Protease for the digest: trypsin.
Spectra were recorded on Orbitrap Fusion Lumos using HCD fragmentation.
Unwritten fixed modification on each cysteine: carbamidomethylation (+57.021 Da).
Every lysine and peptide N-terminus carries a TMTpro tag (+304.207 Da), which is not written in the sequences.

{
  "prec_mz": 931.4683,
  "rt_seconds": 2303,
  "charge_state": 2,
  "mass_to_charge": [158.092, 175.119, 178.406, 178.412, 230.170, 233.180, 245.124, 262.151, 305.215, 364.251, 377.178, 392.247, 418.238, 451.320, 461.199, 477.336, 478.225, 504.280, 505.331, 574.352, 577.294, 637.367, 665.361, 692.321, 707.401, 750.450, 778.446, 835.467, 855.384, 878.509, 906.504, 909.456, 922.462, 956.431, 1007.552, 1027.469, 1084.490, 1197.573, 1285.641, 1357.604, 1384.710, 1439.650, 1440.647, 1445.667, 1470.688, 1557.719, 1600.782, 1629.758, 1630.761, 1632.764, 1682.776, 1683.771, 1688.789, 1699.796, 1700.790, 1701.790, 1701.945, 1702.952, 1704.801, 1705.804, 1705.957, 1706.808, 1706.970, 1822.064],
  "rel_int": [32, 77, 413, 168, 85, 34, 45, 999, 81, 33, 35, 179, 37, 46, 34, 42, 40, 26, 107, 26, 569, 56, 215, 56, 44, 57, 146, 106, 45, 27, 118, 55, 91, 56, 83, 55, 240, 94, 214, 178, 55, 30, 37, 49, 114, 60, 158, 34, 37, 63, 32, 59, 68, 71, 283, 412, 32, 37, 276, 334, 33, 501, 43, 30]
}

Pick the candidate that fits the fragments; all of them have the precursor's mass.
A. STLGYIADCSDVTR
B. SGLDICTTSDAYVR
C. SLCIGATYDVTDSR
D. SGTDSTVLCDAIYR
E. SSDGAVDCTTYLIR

Answer: C (SLCIGATYDVTDSR). b and y ion matches: 5 for A, 3 for B, 23 for C, 4 for D and 4 for E.

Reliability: 99%
Peak annotations: 158.092 -> y(1)-NH3, 175.119 -> y(1), 245.124 -> y(2)-NH3, 262.151 -> y(2), 305.215 -> tag ion, 364.251 -> a(1), 377.178 -> y(3), 392.247 -> b(1), 461.199 -> y(4)-NH3, 477.336 -> a(2), 478.225 -> y(4), 505.331 -> b(2), 577.294 -> y(5), 637.367 -> a(3), 665.361 -> b(3), 692.321 -> y(6), 750.450 -> a(4), 778.446 -> b(4), 835.467 -> b(5), 855.384 -> y(7), 878.509 -> a(6), 906.504 -> b(6), 922.462 -> precursor-H2O(2+), 956.431 -> y(8), 1007.552 -> b(7), 1027.469 -> y(9), 1084.490 -> y(10), 1197.573 -> y(11), 1285.641 -> b(9), 1357.604 -> y(12), 1384.710 -> b(10), 1470.688 -> y(13), 1600.782 -> b(12)